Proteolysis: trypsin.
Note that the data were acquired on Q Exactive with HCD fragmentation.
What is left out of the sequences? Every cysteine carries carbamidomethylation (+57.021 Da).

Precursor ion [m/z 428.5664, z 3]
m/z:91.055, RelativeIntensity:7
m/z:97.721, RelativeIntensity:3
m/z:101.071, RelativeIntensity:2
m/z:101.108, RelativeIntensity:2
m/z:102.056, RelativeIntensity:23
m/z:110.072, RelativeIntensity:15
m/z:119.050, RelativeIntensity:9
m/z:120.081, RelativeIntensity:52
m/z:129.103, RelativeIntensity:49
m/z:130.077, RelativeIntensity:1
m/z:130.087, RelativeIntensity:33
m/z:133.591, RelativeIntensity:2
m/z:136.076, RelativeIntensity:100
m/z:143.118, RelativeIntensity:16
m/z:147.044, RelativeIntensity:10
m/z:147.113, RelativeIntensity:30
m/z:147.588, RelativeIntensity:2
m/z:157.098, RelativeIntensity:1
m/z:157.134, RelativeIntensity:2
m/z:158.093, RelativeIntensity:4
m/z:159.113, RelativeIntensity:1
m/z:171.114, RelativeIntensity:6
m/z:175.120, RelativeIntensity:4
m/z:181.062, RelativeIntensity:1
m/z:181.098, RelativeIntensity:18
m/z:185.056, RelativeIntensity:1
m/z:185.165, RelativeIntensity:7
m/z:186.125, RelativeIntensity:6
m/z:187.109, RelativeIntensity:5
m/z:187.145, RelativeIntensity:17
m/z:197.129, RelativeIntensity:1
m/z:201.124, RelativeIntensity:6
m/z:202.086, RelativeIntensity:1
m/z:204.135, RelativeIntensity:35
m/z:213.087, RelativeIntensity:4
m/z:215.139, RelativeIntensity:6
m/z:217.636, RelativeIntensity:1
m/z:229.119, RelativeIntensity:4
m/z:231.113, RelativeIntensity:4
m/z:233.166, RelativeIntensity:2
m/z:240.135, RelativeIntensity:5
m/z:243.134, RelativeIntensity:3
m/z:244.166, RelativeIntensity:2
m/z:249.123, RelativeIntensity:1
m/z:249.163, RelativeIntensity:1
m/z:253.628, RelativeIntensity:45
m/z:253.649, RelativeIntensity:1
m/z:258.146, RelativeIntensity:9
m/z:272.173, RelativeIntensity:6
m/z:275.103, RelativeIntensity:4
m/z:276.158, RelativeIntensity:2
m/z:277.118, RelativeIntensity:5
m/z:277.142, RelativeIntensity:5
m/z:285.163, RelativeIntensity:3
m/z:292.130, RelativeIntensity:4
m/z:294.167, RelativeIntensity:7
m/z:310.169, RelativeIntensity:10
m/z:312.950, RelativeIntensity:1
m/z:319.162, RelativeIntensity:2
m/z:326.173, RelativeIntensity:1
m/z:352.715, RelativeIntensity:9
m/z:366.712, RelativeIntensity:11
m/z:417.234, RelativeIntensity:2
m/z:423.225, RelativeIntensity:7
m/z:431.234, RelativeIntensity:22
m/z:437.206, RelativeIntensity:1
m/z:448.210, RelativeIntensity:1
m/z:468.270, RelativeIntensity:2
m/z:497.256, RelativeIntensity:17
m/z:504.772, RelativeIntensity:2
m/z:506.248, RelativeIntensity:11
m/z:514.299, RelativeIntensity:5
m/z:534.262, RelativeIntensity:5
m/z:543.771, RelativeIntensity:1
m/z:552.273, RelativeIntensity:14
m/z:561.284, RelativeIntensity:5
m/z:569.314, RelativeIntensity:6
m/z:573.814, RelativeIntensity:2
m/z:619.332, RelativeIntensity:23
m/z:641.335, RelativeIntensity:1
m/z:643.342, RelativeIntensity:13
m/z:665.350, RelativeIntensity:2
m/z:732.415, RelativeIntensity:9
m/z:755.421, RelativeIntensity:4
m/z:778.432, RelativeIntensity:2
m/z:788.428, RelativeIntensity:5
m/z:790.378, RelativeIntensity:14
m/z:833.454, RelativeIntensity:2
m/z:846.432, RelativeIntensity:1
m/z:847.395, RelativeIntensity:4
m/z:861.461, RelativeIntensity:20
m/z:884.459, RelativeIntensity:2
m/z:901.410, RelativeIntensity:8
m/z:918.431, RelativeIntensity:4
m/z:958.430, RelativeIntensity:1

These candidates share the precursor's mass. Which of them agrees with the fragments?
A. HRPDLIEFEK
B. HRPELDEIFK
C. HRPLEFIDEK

Candidate A.

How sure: 99%
Assigned peaks: 120.081 imm(F) | 129.103 y(1)-H2O | 253.628 b(4)++ | 130.087 y(1)-NH3 | 147.113 y(1) | 102.056 imm(E) | 619.332 b(5) | 431.234 b(7)++ | 861.461 b(7) | 110.072 imm(H) | 552.273 y(4) | 366.712 b(6)++ | 506.248 b(4) | 310.169 b(5)++ | 732.415 b(6) | 258.146 y(2)-H2O | 423.225 y(3) | 294.167 b(2) | 215.139 int(IE-CO) | 201.124 int(DL-CO) | 187.109 b(3)-H2O++ | 277.142 b(2)-NH3 | 277.118 int(EF) | 534.262 y(4)-H2O | 229.119 int(DL) | 213.087 int(PD) | 243.134 int(IE) | 101.108 imm(K) | 778.432 y(6) | 276.158 y(2) | 665.350 y(5) | 504.772 b(8)++ | 573.814 y(9)++ | 147.588 b(2)++ | 326.173 int(PDL) | 249.123 int(EF-CO)